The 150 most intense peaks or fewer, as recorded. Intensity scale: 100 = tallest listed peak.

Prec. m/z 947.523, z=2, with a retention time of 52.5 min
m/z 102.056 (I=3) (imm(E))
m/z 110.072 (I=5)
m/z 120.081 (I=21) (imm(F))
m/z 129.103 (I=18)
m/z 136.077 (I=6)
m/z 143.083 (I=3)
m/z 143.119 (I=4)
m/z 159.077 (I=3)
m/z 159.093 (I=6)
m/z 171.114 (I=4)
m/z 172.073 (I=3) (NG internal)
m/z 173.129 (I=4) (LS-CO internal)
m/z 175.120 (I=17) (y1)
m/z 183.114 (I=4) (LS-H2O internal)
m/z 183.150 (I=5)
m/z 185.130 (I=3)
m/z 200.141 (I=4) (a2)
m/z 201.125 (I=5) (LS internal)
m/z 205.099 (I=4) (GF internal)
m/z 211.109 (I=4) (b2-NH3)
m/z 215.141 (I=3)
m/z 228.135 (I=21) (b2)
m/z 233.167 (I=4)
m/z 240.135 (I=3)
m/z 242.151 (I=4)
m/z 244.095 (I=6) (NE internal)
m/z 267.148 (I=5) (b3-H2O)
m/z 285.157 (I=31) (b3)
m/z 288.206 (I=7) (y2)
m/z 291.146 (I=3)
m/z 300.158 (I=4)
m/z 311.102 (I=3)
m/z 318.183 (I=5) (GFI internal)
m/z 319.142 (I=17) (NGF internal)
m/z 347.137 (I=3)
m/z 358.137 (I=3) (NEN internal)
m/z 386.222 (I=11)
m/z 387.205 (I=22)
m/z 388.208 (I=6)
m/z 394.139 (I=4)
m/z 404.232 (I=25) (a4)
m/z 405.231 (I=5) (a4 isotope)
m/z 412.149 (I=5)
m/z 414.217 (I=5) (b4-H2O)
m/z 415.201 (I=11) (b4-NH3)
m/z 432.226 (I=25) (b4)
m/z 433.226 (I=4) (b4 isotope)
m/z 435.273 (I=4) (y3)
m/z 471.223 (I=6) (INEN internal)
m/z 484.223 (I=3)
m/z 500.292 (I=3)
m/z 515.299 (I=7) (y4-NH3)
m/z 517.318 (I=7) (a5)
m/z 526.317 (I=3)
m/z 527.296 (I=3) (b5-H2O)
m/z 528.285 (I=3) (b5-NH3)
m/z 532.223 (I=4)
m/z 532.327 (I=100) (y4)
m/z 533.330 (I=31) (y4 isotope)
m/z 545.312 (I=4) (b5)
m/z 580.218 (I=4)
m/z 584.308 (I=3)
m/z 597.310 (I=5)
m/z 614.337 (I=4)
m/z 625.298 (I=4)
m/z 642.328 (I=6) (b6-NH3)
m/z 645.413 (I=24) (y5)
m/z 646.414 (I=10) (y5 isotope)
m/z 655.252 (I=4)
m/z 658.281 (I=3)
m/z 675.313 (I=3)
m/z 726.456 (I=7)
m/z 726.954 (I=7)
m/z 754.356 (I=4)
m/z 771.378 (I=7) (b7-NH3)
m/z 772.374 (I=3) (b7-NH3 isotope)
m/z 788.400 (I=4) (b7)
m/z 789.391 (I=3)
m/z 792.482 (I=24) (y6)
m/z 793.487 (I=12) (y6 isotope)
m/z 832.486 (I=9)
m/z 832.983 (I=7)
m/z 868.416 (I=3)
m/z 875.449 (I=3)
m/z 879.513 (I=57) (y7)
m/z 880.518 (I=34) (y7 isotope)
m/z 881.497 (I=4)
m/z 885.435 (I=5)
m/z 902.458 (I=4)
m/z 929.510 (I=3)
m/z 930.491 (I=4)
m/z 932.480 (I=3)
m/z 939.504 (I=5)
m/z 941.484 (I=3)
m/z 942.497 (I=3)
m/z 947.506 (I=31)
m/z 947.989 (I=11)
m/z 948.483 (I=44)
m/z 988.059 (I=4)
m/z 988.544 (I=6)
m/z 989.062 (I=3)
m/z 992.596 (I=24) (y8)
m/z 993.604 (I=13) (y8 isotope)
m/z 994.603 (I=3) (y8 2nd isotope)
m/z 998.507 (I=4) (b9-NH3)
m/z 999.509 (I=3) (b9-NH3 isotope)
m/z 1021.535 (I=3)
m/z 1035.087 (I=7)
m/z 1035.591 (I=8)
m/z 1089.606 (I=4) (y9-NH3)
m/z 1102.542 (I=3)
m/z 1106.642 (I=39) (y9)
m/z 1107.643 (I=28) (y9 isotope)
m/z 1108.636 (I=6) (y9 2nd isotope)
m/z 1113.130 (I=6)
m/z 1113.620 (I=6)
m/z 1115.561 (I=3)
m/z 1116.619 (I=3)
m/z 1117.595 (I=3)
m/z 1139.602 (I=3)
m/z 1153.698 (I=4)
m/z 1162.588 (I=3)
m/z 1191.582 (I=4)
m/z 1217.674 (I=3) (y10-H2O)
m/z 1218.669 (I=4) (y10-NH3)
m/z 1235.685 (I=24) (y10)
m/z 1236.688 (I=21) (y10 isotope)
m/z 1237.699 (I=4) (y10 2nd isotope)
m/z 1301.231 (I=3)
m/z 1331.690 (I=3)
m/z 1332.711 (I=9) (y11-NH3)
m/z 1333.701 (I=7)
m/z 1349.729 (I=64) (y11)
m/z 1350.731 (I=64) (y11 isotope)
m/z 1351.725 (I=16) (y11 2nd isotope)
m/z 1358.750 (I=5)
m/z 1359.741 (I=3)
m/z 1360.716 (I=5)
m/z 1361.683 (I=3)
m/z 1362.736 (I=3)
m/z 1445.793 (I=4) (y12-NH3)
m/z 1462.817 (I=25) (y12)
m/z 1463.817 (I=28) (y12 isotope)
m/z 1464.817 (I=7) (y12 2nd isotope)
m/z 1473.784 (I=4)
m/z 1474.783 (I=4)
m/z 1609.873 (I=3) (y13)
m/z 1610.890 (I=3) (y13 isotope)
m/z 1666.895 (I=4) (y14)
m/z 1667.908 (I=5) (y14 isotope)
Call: LNGFINENLSFLPFLR
Reliability: 99%
Cleavages seen: 14 of 15; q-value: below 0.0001

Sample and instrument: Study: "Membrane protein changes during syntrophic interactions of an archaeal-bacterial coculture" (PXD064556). Species listed for the study: Nitratidesulfovibrio vulgaris str. Hildenborough and Methanococcus maripaludis S2. The sample: material: whole cells; medium: CCMA medium, anaerobic, 37 °C; time: stationary phase. Protein digestion was performed with trypsin. Spectra from Orbitrap Exploris 480, fragmentation method HCD.